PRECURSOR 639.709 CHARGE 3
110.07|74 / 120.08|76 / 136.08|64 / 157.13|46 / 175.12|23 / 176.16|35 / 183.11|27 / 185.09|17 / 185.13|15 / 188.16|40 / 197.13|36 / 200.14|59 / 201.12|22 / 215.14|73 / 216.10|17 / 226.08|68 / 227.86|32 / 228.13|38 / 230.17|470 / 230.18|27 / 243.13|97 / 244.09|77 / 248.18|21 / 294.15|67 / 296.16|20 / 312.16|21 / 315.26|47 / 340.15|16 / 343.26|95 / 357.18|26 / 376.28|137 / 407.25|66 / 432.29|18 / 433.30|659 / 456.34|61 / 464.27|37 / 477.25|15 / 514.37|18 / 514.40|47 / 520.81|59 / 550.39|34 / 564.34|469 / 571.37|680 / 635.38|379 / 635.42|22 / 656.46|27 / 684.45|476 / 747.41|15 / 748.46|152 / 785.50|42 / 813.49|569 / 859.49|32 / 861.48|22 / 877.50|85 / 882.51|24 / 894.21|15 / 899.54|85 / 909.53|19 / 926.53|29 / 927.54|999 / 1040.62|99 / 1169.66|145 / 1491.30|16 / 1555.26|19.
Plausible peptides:
- (tmt)-ILDIENIELAMGK(tmt), probability 0.99
Mods: a TMT 6/10/11-plex tag on the N-terminus and a TMT 6/10/11-plex tag on K13
Molecular formula: C80[13C]8H151N17[15N]2O25S
Backbone bonds with an ion: 12 of 12
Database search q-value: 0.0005
Stretches of unproven order: none
Peaks accounted for: int(LA-CO) 157.13 | int(LA) 185.13 | int(NI-CO) 200.14 | int(IE-CO) 215.14 | int(EN-CO) 216.10 | int(EN-H2O) 226.08 | int(NI) 228.13 | intact tag 230.17 | int(IE) 243.13 | int(EN) 244.09 | a1 315.26 | b1 343.26 | int(IEN) 357.18 | y1 376.28 | y2 433.30 | b2 456.34 | y3 564.34 | b3 571.37 | y4 635.38 | a4 656.46 | b4 684.45 | y5 748.46 | a5 785.50 | b5 813.49 | y6-H2O 859.49 | y6 877.50 | a6 899.54 | b6-H2O 909.53 | b6 927.54 | b7 1040.62 | b8 1169.66

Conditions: The sample was sourced from Drosophila melanogaster. The sample: extract: iPOND streptavidin pull-down of EdU-labelled nascent chromatin; multiplexed conditions: EdU pulse and thymidine chase replicates. Cleaved with trypsin. Which fragmentation method? HCD.